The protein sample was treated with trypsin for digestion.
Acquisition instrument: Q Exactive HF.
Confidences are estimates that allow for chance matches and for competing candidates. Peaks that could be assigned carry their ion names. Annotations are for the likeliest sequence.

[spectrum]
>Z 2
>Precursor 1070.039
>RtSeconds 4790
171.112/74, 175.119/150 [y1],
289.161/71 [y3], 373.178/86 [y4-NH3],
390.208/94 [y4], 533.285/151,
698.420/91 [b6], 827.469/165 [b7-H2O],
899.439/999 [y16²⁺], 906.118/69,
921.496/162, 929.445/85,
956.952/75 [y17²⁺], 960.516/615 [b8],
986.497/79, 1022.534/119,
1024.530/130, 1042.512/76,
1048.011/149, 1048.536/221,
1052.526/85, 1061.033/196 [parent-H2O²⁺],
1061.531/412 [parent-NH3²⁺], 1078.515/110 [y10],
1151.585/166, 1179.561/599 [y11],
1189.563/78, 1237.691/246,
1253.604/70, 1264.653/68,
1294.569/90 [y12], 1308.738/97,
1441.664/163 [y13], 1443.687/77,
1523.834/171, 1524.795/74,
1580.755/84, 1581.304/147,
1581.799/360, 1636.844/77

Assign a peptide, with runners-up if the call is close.
ILDSIRFDTGNLC(cam)MITGGR
Est. probability: 99%
Lower-ranked matches: none close

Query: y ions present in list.
y1, y3, y4, y10, y11, y12, y13, y16 and y17.

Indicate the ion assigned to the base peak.
For m/z 899.439, the assignment is y16²⁺: the last 16 residues (SIRFDTGNLCMITGGR), charge 2+.